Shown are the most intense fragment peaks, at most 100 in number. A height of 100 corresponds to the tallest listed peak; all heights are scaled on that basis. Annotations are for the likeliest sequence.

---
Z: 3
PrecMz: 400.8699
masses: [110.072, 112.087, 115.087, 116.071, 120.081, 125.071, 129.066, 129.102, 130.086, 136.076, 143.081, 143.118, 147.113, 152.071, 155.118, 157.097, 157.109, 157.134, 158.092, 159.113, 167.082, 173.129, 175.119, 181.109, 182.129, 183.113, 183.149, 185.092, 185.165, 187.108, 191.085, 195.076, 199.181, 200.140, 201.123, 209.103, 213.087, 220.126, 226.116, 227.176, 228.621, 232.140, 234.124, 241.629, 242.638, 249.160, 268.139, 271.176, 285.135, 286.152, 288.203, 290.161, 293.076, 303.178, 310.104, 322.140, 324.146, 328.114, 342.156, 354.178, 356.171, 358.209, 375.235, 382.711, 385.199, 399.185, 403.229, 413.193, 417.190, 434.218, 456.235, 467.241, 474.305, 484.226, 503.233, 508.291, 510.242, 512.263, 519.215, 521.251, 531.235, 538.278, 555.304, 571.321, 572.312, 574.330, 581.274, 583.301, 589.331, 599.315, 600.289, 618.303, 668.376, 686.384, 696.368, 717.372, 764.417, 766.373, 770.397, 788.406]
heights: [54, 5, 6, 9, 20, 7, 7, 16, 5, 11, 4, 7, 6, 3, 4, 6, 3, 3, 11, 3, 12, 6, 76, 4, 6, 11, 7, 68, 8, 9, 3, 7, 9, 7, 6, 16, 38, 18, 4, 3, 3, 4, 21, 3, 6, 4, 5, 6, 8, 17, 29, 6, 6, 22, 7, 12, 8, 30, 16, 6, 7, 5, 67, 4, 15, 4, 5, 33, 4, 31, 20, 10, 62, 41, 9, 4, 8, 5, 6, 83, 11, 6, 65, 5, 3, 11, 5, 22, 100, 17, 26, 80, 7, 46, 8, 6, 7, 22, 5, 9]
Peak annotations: y1 +R at 175.119; y2 +Q at 303.178; y3 +M at 434.218; y4 +S at 521.251; y5 +P at 618.303; y6 +V at 717.372; y7 +A at 788.406; b2 +AG at 129.066; b4 +FH at 413.193; b5 +A at 484.226; b6 +V at 583.301; y1-H2O at 157.109; y1-NH3 at 158.092; y2-NH3 at 286.152; y3-NH3 at 417.190; y5-H2O at 600.289; y7-H2O at 770.397; a4 at 385.199; a5 at 456.235; a6 at 555.304; int. GFH at 342.156; int. FHA at 356.171; H immonium at 110.072; R-NH3 immonium at 112.087; F immonium at 120.081
First choice: AGFHAVPSMQR (0.99)
Formula: C52H81N17O14S | Intensity explained: 42% | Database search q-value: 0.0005

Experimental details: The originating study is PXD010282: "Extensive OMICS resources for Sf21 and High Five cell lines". The study's record names Spodoptera frugiperda and Trichoplusia ni. The digestion used trypsin. Multiply charged fragments may be listed at their singly charged m/z, since the data were charge-deconvoluted.